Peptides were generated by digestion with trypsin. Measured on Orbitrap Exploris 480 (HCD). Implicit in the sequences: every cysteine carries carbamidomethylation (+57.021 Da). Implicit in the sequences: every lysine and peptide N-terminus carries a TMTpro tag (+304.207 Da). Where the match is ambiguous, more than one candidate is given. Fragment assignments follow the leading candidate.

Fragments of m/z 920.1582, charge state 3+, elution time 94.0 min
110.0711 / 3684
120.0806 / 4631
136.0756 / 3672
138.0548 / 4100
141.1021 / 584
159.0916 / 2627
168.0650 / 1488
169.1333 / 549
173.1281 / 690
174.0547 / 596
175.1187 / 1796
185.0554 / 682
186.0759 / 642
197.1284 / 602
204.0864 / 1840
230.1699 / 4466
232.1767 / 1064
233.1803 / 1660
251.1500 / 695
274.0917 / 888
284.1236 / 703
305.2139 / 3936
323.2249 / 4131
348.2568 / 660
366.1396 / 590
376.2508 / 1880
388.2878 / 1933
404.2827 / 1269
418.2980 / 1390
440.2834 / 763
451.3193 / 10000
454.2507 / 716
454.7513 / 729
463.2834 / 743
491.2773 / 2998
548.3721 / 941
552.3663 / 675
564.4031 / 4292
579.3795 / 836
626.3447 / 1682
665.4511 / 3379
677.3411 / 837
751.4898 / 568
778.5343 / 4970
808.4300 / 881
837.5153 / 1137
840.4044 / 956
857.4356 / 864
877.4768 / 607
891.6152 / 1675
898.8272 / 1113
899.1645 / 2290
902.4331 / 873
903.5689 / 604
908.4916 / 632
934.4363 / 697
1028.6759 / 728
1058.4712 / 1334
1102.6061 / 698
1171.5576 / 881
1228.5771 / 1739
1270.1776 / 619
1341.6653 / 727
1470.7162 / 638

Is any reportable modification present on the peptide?
Yes, record dioxidation on W6 and oxidation on M12.

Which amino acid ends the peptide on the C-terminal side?
Lysine, K.

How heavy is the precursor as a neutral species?
It comes to 2757.453 Da, via (m/z − 1.00728) × 3.

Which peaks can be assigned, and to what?
y1 +K 451.32
y2 +L 564.40
y3 +T 665.45
y4 +L 778.53
y5 +L 891.62
y6 +H 1028.68
b1 +A 376.25
b2 +D 491.28
b4 +GE 677.34
b5 +Y 840.40
b6 +W(+31.99) 1058.47
b7 +L 1171.56
b8 +G 1228.58
b9 +L 1341.67
b13++ 934.44
a1 348.26
a2 463.28
precursor-CH4SO+++ 898.83
int HL 251.15
imm(H) 110.07
imm(Y) 136.08
imm(W) 159.09
cleaved tag 305.21
precursor-CH4SO+++ isotope 899.16

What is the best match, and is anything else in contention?
ADGEYW(+31.99)LGLQNM(+15.99)HLLTLK
Confidence in the match: highly likely, 90%

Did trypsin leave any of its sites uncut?
Count: 0.

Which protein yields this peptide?
Microfibril-associated glycoprotein 4 (MFAP4, P55083), residues 106 to 123.

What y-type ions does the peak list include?
y1, y2, y3, y4, y5 and y6.